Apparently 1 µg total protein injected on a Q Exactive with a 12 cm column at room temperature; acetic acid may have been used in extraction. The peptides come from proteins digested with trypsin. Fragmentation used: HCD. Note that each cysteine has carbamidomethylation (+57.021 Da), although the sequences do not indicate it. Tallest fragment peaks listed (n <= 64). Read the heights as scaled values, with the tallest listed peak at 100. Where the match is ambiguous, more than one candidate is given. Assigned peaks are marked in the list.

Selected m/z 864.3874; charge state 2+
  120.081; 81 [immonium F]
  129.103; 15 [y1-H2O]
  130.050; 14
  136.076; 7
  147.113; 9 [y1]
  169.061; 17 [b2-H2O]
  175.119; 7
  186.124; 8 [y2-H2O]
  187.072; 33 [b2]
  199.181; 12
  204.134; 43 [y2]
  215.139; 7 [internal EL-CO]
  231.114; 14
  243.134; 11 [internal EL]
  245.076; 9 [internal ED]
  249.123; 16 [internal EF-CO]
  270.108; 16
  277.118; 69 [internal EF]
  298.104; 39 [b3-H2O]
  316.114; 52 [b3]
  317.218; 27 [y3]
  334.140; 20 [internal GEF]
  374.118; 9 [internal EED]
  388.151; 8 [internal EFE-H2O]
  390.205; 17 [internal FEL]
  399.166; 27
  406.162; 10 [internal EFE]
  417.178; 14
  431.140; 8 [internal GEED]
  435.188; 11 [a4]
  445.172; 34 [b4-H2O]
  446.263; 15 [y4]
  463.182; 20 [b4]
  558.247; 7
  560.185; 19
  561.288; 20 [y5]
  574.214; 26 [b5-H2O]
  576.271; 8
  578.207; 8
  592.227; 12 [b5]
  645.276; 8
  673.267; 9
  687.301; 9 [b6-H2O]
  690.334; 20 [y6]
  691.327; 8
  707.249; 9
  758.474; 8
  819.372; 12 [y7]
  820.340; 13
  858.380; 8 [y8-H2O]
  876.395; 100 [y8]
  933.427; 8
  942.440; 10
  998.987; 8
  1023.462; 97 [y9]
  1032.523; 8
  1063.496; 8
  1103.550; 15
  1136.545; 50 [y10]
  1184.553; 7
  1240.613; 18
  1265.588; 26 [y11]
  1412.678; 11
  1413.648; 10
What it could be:
  EGEFELFGEEDEIGK [0.99]
Modifications: none; Error: +1.7 ppm; Bonds covered: 13 of 14; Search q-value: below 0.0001; Neutral mass: 1726.760 Da